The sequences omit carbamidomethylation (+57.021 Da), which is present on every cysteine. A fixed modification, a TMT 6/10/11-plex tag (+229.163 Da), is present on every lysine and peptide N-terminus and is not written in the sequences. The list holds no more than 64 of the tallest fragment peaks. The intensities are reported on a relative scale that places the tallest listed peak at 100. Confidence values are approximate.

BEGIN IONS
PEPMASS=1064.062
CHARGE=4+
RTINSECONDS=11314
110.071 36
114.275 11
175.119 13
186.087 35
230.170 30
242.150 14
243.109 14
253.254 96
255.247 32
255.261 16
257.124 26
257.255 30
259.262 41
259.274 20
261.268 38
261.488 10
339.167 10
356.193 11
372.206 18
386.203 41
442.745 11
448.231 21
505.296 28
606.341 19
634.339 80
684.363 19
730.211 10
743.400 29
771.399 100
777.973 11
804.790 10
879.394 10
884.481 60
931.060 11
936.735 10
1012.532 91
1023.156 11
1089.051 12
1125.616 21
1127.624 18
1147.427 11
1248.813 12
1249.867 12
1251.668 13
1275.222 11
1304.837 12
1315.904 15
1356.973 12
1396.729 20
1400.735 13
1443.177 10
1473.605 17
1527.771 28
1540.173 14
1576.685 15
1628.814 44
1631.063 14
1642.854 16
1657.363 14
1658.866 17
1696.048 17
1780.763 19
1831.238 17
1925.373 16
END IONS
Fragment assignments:
y1+ +R 175.12
y3+ +CI 448.23
y9+ 1396.73
y10+ +M 1527.77
y11+ +T 1628.81
b2+ +FQ 505.30
b3+ +E 634.34
b4+ +H 771.40
b4++ 386.20
b5+ +L 884.48
b5++ 442.75
b6+ +Q 1012.53
b7+ +L 1125.62
b9++ +QN 684.36
a3+ 606.34
a4+ 743.40
internal-NA 186.09
internal-LQ 242.15
internal-QN 243.11
internal-NAA 257.12
internal-LQN 356.19
H immonium 110.07
cleaved tag 230.17
Leading candidate: FQEHLQLQNVGINAANIGFSTLTMESDKFICIR
P(correct): 90%
PTMs: only the fixed ones; Monoisotopic mass: 4252.2179 Da; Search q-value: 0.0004; Source protein: Clathrin heavy chain (MGAL_10B026917, A0A8B6GYC9); Residues: 9-41; Precursor neutral mass: 4252.219 Da; Residues the ladder does not order: F1-Q2, Q8-N9, V10-L22, E25-I30, C31-I32

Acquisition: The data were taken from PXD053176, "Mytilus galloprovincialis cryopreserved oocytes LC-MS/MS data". Material from Mytilus galloprovincialis was analysed. Sample details: material: oocytes; multiplexed conditions: seawater control, DMSO 1.5 M, ethylene glycol 1.5 M, each cryoprotectant with flash freezing or monitored slow freezing; fraction: 8. For digestion, trypsin was used. Run on LTQ Orbitrap Elite.